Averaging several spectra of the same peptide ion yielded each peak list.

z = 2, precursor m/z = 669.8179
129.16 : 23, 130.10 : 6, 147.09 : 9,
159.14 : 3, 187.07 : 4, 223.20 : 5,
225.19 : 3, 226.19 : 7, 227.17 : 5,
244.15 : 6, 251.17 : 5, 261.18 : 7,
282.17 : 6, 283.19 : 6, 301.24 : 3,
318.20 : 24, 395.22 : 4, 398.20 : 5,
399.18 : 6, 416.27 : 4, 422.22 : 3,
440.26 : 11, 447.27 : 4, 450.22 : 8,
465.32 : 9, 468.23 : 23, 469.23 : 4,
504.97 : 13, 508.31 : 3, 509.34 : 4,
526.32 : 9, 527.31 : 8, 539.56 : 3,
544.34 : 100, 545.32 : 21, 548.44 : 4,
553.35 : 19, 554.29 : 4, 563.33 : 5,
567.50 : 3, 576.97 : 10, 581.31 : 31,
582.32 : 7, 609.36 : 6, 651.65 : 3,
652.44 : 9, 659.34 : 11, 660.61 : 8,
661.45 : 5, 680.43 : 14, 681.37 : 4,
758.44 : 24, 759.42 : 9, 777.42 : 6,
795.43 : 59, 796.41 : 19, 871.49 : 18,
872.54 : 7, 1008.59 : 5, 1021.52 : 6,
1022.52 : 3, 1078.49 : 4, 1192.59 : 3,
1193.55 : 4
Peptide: GEGSHIVDPEGNK [99%]
PTMs: none | Formula: C55H87N17O22 | Calculated mass: 1337.6212 Da | Cleavages seen: 11 of 12
Peaks accounted for:
129.16 : 23 [y1-H2O], 130.10 : 6 [n/a], 147.09 : 9 [y1],
159.14 : 3 [a2], 187.07 : 4 [b2], 223.20 : 5 [n/a],
225.19 : 3 [n/a], 226.19 : 7 [b3-H2O], 227.17 : 5 [n/a],
244.15 : 6 [n/a], 251.17 : 5 [n/a], 261.18 : 7 [y2],
282.17 : 6 [n/a], 283.19 : 6 [n/a], 301.24 : 3 [y3-NH3],
318.20 : 24 [y3], 395.22 : 4 [n/a], 398.20 : 5 [n/a],
399.18 : 6 [n/a], 416.27 : 4 [n/a], 422.22 : 3 [n/a],
440.26 : 11 [a5], 447.27 : 4 [y4], 450.22 : 8 [b5-H2O],
465.32 : 9 [n/a], 468.23 : 23 [b5], 469.23 : 4 [b5+i],
504.97 : 13 [y9(2+)], 508.31 : 3 [n/a], 509.34 : 4 [n/a],
526.32 : 9 [y5-H2O], 527.31 : 8 [n/a], 539.56 : 3 [n/a],
544.34 : 100 [y5], 545.32 : 21 [y5+i], 548.44 : 4 [y10(2+)],
553.35 : 19 [a6], 554.29 : 4 [n/a], 563.33 : 5 [b6-H2O],
567.50 : 3 [n/a], 576.97 : 10 [y11(2+)], 581.31 : 31 [b6],
582.32 : 7 [b6+i], 609.36 : 6 [n/a], 651.65 : 3 [n/a],
652.44 : 9 [a7], 659.34 : 11 [y6], 660.61 : 8 [n/a],
661.45 : 5 [n/a], 680.43 : 14 [b7], 681.37 : 4 [b7+i],
758.44 : 24 [y7], 759.42 : 9 [y7+i], 777.42 : 6 [b8-H2O],
795.43 : 59 [b8], 796.41 : 19 [b8+i], 871.49 : 18 [y8],
872.54 : 7 [y8+i], 1008.59 : 5 [y9], 1021.52 : 6 [b10],
1022.52 : 3 [b10+i], 1078.49 : 4 [b11], 1192.59 : 3 [b12],
1193.55 : 4 [n/a]

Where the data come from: In terms of species, the sample is from Zea mays. Precursors were fragmented using HCD. Fragments were measured at unit resolution, so match them within 0.5 m/z.